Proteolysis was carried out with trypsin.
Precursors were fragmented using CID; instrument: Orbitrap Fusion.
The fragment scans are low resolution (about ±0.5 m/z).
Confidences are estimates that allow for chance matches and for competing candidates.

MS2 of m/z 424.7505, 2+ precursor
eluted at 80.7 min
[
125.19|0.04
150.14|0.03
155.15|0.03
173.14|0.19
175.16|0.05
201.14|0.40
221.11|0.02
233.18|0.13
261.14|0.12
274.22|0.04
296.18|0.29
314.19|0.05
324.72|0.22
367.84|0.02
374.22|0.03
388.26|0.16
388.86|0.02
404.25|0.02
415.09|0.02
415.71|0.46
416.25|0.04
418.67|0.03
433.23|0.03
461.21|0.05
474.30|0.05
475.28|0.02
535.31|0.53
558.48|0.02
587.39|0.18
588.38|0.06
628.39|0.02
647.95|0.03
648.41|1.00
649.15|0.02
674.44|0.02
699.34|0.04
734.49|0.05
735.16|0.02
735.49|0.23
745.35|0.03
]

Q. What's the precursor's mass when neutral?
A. Result 847.486 Da; calc: (m/z − 1.00728) × 2.

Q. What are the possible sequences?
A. LSLFNVR
Match probability: 99%

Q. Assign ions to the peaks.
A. 173.14 a2, 175.16 y1, 201.14 b2, 274.22 y2, 296.18 b3-H2O, 314.19 b3, 324.72 y5 2+, 388.26 y3, 415.71 parent-H2O 2+, 461.21 b4, 535.31 y4, 648.41 y5, 674.44 b6, 735.49 y6

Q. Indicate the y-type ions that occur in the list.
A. y1, y2, y3, y4, y5 and y6.

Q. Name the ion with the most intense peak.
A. m/z 648.41 corresponds to y5, i.e. the last 5 residues (LFNVR), charge 1+.

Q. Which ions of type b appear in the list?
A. b2, b3, b4 and b6.